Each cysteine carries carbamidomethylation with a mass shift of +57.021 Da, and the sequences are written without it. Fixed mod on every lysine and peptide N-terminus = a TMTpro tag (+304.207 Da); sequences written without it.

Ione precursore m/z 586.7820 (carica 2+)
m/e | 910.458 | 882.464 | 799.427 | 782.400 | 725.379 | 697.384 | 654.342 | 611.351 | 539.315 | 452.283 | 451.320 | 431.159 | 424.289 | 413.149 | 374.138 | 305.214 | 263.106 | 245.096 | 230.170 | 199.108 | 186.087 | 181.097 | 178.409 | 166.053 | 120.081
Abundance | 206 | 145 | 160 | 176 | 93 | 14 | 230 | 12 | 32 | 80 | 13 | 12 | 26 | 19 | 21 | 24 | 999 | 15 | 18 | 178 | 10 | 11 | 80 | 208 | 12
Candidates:
1) FSDAGQPM[Oxidation]: 0.99
Molecular formula: C44[13C]7H78N10[15N]2O17S
Mass error: -0.8 ppm
Intensity explained: 89%
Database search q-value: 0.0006
Taxon: Homo sapiens
Peak identities: y1+ (166.053), y2+ (263.106), b1+ (452.283), b2+ (539.315), b3+ (654.342), b4+ (725.379), b5+ (782.400), b6+ (910.458), y2-CH4SO+ (199.108), y2-H2O+ (245.096), y3-NH3+ (374.138), y4-NH3+ (431.159), a1+ (424.289), a4+ (697.384), a6+ (882.464), int GQ (186.087), immonium F (120.081), intact tag (305.214)

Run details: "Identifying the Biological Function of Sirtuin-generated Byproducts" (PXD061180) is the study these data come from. The origin of the sample is Homo sapiens. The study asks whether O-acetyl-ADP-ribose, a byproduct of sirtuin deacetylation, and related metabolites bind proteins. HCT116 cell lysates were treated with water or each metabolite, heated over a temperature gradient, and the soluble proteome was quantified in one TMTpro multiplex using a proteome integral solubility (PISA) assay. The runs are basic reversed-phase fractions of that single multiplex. Recorded for this sample: strain: HCT116; material: cell lysate; extract: soluble fraction after 48-58 °C heat gradient; multiplexed treatments: water control, O-acetyl-ADP-ribose, ADP-ribose, nicotinamide, NAD, AMP (1 mM each). The digesting enzyme was trypsin. The fragmentation method was HCD, and the measurements were made on Orbitrap Fusion Lumos.